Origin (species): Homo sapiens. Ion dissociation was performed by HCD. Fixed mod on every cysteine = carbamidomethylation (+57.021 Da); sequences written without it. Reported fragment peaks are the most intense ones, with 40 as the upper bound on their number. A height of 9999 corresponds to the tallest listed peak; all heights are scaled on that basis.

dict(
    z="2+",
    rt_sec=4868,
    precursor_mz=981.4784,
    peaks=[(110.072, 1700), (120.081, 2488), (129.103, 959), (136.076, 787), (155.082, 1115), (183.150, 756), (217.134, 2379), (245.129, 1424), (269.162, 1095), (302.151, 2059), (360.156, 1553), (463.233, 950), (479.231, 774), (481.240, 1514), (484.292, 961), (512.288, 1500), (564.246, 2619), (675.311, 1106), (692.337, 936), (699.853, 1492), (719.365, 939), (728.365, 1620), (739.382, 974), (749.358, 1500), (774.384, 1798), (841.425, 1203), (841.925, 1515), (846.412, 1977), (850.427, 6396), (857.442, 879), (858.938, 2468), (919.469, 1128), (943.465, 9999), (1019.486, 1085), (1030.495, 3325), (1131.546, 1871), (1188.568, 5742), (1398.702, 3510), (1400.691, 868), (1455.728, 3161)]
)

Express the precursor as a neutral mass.
It is 1960.942 Da, since (m/z − 1.00728) × 2 gives that value.

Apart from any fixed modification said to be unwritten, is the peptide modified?
None to report.

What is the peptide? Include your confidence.
FDPFGPIGTSPPGPNPDHL
How sure: 99%

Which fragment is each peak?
{"943.47": "y9", "850.43": "y17++", "1188.57": "y12", "1398.70": "y14", "1030.50": "y10", "1455.73": "y15", "564.25": "b5", "120.08": "imm. F", "217.13": "internal-PF-CO", "302.15": "internal-PFG", "846.41": "y8", "1131.55": "y11", "774.38": "b7", "110.07": "imm. H", "728.37": "y15++", "360.16": "b3", "841.93": "y17-H2O++ iso1", "481.24": "y4", "512.29": "internal-PFGPI", "749.36": "y7", "699.85": "y14++", "245.13": "internal-PF", "841.43": "y17-H2O++", "155.08": "internal-GP", "675.31": "y6-NH3", "269.16": "y2", "1019.49": "b10", "463.23": "y4-H2O", "719.37": "y15-H2O++", "692.34": "y6"}

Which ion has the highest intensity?
That's y9 at m/z 943.465, in other words the last 9 residues (PPGPNPDHL), charge 1+.